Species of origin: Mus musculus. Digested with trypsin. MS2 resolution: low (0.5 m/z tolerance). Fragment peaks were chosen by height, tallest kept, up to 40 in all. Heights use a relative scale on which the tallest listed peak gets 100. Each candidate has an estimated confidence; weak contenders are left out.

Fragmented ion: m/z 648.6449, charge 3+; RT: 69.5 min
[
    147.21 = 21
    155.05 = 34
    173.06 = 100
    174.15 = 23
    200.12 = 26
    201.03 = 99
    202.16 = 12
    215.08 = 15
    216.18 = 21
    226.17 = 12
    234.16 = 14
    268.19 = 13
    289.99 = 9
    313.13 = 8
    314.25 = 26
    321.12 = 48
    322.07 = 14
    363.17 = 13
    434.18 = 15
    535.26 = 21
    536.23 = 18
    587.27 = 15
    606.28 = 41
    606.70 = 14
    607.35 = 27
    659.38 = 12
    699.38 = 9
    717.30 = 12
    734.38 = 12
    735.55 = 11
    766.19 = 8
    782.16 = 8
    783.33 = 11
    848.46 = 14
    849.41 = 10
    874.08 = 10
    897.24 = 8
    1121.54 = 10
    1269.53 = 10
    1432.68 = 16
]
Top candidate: AELAKYMC(+57.02)ENQATISSK
Probability correct: 0.99
Formula: C81H134N22O29S2
Monoisotopic mass: 1942.9128 Da
Share of listed intensity explained: 58%
Backbone bonds with an ion: 10 of 16
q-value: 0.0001
Protein: Albumin (Alb, P07724)
Protein positions: 282-298
Species: Mus musculus
Precursor neutral mass: 1942.913 Da
Order not fixed by the main ion series: A1-E2, A4-E9
Peak labels:
[
    147.21 = 21 [y1]
    155.05 = 34 [n/a]
    173.06 = 100 [a2]
    174.15 = 23 [n/a]
    200.12 = 26 [n/a]
    201.03 = 99 [b2]
    202.16 = 12 [n/a]
    215.08 = 15 [n/a]
    216.18 = 21 [y2-H2O]
    226.17 = 12 [n/a]
    234.16 = 14 [y2]
    268.19 = 13 [y5++]
    289.99 = 9 [n/a]
    313.13 = 8 [n/a]
    314.25 = 26 [b3]
    321.12 = 48 [y3]
    322.07 = 14 [n/a]
    363.17 = 13 [n/a]
    434.18 = 15 [y4]
    535.26 = 21 [y5]
    536.23 = 18 [n/a]
    587.27 = 15 [n/a]
    606.28 = 41 [y6]
    606.70 = 14 [n/a]
    607.35 = 27 [n/a]
    659.38 = 12 [b6-NH3]
    699.38 = 9 [n/a]
    717.30 = 12 [y7-NH3]
    734.38 = 12 [y7]
    735.55 = 11 [n/a]
    766.19 = 8 [n/a]
    782.16 = 8 [n/a]
    783.33 = 11 [n/a]
    848.46 = 14 [y8]
    849.41 = 10 [y8 isotope]
    874.08 = 10 [n/a]
    897.24 = 8 [n/a]
    1121.54 = 10 [n/a]
    1269.53 = 10 [n/a]
    1432.68 = 16 [n/a]
]